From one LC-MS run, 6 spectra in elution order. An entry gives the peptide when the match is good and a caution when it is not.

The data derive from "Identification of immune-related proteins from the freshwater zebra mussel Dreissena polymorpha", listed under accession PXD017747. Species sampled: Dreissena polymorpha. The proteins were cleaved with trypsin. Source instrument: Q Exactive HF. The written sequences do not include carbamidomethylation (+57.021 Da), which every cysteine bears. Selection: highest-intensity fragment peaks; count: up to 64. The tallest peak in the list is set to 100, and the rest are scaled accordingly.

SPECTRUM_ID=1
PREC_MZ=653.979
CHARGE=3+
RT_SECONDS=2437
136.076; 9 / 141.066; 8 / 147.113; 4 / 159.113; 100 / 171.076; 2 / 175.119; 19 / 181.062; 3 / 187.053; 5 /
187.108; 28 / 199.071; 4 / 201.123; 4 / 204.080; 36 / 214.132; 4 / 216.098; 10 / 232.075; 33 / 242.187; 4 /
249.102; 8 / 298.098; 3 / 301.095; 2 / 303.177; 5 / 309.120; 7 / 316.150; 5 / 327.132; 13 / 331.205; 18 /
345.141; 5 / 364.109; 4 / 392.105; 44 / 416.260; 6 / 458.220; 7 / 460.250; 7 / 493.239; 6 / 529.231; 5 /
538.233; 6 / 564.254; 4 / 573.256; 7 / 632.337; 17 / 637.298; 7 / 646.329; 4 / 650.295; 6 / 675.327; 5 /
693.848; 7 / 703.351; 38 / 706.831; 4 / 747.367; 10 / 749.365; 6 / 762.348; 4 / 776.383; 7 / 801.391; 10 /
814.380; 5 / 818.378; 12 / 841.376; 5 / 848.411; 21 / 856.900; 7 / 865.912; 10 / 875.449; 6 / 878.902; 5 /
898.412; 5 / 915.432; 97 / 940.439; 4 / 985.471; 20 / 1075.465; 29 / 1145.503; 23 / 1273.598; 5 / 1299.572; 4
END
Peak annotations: no ion series assigned
Sequences that fit: unassigned

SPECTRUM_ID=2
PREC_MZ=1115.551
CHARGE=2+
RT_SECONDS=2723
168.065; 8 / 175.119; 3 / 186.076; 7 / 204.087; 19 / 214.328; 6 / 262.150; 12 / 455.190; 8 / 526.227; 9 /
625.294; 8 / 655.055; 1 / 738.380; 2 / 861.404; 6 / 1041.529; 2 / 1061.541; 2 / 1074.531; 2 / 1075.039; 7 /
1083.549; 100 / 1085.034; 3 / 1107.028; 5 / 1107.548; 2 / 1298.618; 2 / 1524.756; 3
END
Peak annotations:
175.12 → y1 +R
262.15 → y2 +S
861.40 → y8
455.19 → b4
526.23 → b5 +A
625.29 → b6 +V
738.38 → b7 +L
1083.55 → prec-64^2
1107.03 → prec-17^2
Sequences that fit:
1. QTN[-17.0265]QAVLISM[+15.9949]QRPGSQTESR | speculative
2. Q[-17.0265]TNQAVLISM[+15.9949]QRPGSQTESR | speculative
3. QTNQ[-17.0265]AVLISM[+15.9949]QRPGSQTESR | speculative
Too few site-determining ions to place the modification firmly.

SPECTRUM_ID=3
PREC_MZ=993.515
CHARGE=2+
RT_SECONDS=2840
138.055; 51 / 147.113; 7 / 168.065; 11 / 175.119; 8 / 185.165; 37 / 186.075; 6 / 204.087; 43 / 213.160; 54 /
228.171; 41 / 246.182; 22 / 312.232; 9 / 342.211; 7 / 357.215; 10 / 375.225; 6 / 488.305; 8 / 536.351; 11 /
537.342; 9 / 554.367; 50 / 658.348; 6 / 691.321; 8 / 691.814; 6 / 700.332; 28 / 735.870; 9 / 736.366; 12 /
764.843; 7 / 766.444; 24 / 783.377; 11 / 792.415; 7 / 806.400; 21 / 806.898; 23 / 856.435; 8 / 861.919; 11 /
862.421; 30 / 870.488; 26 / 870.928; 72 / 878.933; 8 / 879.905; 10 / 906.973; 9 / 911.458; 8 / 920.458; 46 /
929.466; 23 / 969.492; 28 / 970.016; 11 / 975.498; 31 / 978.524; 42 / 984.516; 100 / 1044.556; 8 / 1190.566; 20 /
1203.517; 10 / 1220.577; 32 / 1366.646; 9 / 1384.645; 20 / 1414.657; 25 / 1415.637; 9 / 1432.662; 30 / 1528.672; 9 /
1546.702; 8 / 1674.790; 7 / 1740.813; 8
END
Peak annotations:
147.11 → y1 +K
246.18 → y2 +V
375.23 → y3 +E
488.31 → y4 +I
1220.58 → y12
1432.66 → y14 +PD
1546.70 → y15 +N
1674.79 → y16 +K
213.16 → b2 +VI
312.23 → b3 +V
554.37 → b5 +KN
766.44 → b7 +PD
700.33 → b14^2
806.40 → b16^2 +VI
1740.81 → b17 +E
870.93 → b17^2
920.46 → b18^2 +V
228.17 → y2-18
357.22 → y3-18
736.37 → y6-18
1414.66 → y14-18
1415.64 → y14-17
1528.67 → y15-18
764.84 → y15-18^2
878.93 → y17-17^2
536.35 → b5-18
537.34 → b5-17
691.32 → b14-18^2
691.81 → b14-17^2
861.92 → b17-18^2
862.42 → b17-17^2
911.46 → b18-18^2
185.17 → a2
984.52 → prec-18^2
342.21 → int(VKN)
806.90 → b16^2 13C
Sequences that fit:
1. VIVKNPDGSPAPGEVIEVK + a calcium ion in place of two protons (+37.947 Da) (site open) | good

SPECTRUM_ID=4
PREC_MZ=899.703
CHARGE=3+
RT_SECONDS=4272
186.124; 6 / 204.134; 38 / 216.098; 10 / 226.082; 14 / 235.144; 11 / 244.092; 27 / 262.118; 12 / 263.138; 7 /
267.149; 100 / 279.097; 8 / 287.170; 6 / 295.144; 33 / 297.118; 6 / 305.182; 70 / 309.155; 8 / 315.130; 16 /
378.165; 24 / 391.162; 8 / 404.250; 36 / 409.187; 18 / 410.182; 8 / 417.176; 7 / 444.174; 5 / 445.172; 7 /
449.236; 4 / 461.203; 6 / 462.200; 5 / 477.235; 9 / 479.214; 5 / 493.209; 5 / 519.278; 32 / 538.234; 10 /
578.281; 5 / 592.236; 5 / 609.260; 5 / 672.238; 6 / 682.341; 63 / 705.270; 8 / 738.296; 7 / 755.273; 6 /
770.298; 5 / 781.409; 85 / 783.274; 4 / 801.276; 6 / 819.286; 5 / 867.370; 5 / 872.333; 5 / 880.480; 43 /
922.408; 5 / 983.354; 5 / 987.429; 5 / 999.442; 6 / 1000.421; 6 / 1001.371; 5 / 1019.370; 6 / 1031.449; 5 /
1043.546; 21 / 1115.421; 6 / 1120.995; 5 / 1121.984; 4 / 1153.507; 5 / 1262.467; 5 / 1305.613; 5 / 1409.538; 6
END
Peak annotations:
204.13 → y2 +GK
305.18 → y3 +T
404.25 → y4 +V
519.28 → y5 +D
682.34 → y6 +Y
781.41 → y7 +V
880.48 → y8 +V
1043.55 → y9 +Y
1305.61 → y11 +DM[+15.9949]
295.14 → b2 +FF
409.19 → b3 +N
538.23 → b4 +E
186.12 → y2-18
287.17 → y3-18
1031.45 → y18-98^2
592.24 → b5-17
1409.54 → b12-98
267.15 → a2
216.10 → int(NE-28)
226.08 → int(NE-18)
235.14 → int(YV-28)
244.09 → int(NE)
262.12 → int(FN)
263.14 → int(YV)
279.10 → int(YD)
297.12 → int(NEA-18)
315.13 → int(NEA)
378.17 → int(VYD)
391.16 → int(FNE)
444.17 → int(NEAE)
462.20 → int(FNEA)
477.24 → int(VVYD)
479.21 → int(YDVT)
Sequences that fit:
1. FFNEAEES[+79.9663]KDDDM[+15.9949]YVVYDVTGK | fair

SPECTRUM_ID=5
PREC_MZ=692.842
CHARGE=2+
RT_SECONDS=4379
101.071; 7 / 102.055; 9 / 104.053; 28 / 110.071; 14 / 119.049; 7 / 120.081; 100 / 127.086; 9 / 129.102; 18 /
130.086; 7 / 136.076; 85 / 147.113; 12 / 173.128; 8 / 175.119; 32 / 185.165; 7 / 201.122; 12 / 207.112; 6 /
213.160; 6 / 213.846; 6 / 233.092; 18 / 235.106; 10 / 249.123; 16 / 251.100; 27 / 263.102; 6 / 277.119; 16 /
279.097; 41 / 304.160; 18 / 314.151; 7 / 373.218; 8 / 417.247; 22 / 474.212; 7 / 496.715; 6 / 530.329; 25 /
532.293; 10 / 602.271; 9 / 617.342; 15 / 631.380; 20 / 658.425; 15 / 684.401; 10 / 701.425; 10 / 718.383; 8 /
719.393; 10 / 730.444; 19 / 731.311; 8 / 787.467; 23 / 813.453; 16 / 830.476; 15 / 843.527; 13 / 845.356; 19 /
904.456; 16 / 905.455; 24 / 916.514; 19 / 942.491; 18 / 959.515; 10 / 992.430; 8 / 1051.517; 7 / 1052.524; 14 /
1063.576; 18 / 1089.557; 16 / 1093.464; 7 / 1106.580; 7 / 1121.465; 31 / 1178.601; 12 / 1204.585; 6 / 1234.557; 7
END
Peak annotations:
175.12 → y1 +R
304.16 → y2 +E
417.25 → y3 +L
530.33 → y4 +L
701.43 → y5 +K[+43.0058]
830.48 → y6 +E
959.52 → y7 +E
1106.58 → y8 +F
279.10 → b2 +YD
684.40 → y5-17
813.45 → y6-17
942.49 → y7-17
1089.56 → y8-17
1204.59 → y9-17
251.10 → a2
235.11 → int(DF-28)
249.12 → int(FE-28)
263.10 → int(DF)
277.12 → int(FE)
102.06 → imm(E)
120.08 → imm(F)
136.08 → imm(Y)
Sequences that fit:
1. YDFEEK[+43.0058]LLER | fair
2. [+43.0058]-YDFEEKLLER | speculative
Too few site-determining ions to place the modification firmly.

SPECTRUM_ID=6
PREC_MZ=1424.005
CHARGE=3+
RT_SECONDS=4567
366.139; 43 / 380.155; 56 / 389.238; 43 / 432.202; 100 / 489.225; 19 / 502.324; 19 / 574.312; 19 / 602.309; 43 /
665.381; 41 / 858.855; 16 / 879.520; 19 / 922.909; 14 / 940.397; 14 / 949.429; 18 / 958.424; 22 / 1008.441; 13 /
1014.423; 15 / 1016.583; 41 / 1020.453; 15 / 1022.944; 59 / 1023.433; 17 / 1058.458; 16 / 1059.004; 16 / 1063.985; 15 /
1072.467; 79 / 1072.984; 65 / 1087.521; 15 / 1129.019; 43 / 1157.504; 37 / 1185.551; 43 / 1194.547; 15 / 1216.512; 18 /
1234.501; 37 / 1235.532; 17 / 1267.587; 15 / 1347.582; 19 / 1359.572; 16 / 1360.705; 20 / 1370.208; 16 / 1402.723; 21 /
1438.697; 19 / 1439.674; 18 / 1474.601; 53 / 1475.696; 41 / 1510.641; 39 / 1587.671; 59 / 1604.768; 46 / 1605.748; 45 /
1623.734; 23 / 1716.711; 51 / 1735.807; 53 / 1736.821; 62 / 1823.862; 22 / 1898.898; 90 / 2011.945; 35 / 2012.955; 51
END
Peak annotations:
389.24 → y3 +IEK
502.32 → y4 +I
665.38 → y5 +Y
879.52 → y7 +TI
1016.58 → y8 +H
1360.71 → y11 +TNE
1604.77 → y13 +ED
1735.81 → y14 +M
1898.90 → y15 +Y
2011.95 → y16 +I
432.20 → b3 +FHF
489.23 → b4 +G
602.31 → b5 +L
1020.45 → b10
1157.50 → b11 +H
1359.57 → b13 +SD
1474.60 → b14 +D
1587.67 → b15 +I
1716.71 → b16 +E
858.86 → b16^2
922.91 → b17^2 +K
958.42 → b18^2 +A
1022.94 → b19^2 +E
1072.47 → b20^2 +V
1129.02 → b21^2 +I
1185.55 → b22^2 +I
949.43 → b18-18^2
1014.42 → b19-17^2
1063.99 → b20-17^2
574.31 → a5
1736.82 → y14 13C
2012.96 → y16 13C
Sequences that fit:
1. FHFGLGSGGCHSDDIEKAEVIIYMEDTNEHTIYIIEK isolated at M+2 | firm
Theoretical neutral mass: 4266.9878 Da; Share of listed intensity explained: 67%; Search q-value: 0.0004